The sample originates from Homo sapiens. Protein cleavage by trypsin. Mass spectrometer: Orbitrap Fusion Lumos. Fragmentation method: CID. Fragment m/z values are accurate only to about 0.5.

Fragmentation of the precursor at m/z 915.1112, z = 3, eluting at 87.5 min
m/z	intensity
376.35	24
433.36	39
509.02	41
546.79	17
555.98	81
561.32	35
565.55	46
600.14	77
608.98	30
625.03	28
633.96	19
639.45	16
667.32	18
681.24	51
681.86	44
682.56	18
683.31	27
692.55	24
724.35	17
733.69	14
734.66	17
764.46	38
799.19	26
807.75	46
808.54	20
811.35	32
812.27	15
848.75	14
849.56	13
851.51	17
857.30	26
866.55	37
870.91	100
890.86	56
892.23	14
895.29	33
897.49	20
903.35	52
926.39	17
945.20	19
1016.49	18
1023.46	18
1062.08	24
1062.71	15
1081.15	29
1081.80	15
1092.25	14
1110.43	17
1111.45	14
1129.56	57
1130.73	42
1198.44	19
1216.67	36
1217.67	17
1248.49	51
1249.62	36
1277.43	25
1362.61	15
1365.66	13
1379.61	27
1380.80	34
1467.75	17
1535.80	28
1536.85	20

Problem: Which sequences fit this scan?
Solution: [+229.1629]-INPIYDALSYSS[+79.9663]PSDSYQGK[+229.1629], probability 0.90; else [+229.1629]-INPIYDALSYS[+79.9663]SPSDSYQGK[+229.1629], probability 0.05
These differ only in where the modification sits.

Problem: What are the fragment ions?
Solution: 376.35 [y1], 433.36 [y2], 561.32 [y3], 724.35 [y4], 811.35 [y5], 926.39 [y6], 1110.43 [y8], 555.98 [y8²⁺], 1277.43 [y9], 764.46 [y11²⁺], 807.75 [y12²⁺], 667.32 [b4], 1016.49 [b7], 1129.56 [b8], 1216.67 [b9], 1379.61 [b10], 1092.25 [b17²⁺], 633.96 [y10-H3PO4²⁺], 681.24 [b10-H2O²⁺], 1535.80 [b12-H3PO4], 639.45 [y9²⁺ or a4], 812.27 [y5 M+1], 1111.45 [y8 M+1], 1130.73 [b8 M+1], 1217.67 [b9 M+1], 1536.85 [b12-H3PO4 M+1]